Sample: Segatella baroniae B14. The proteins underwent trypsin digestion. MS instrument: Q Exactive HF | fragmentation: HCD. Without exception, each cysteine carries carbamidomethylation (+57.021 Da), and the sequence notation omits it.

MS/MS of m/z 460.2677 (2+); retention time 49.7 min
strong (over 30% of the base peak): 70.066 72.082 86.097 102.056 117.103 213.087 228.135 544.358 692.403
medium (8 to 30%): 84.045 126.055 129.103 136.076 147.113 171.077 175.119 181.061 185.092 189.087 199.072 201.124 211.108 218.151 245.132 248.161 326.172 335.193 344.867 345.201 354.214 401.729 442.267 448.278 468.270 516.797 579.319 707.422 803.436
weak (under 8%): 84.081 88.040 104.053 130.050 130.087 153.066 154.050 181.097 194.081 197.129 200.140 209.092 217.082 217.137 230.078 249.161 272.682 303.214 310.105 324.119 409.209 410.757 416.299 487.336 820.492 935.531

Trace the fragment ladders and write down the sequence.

Since the precursor at m/z 460.2677 has charge 2+, its neutral mass is 918.521 Da.

Reading the y ions from the C-terminus, with water plus a proton (19.018) as the start:
y1 147.113: +128.095 = K
y2 248.161: +101.048 = T
y3 335.193: +87.032 = S
y4 448.278: +113.085 = L/I
y5 579.319: +131.041 = M
y6 692.403: +113.084 = L/I
The gap from the last y ion to the whole peptide (MH+) is 227.13, which corresponds to possibly A + R, or L/I + N, or Q + V (order not shown)

That gives <227.13>LMLSTK; these steps do not settle the rest. I and L are not distinguished.

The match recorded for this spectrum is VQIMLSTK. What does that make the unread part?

227.13 Da is VQ, whose residues add up to 227.127.
Peptide mass: 918.521 Da (calculated).

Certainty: 99%
Labelled peaks: V immonium = 72.082, Q-NH3 immonium = 84.045, K-NH3 immonium = 84.081, L/I immonium = 86.097, M immonium = 104.053, y1-H2O = 129.103, y1-NH3 = 130.087, y1 = 147.113, a2 = 200.140, b2-NH3 = 211.108, b2 = 228.135, y2 = 248.161, y3 = 335.193, y7-H2O++ = 401.729, y4 = 448.278, y5 = 579.319, y6 = 692.403, y7-NH3 = 803.436
Probably mixed in: ESEPDIYGAIKR (3+), giving y1 = 175.119, b2 = 217.082, y2 = 303.214, y3 = 416.299, y4 = 487.336, y5 = 544.358, y6 = 707.422, y8 = 935.531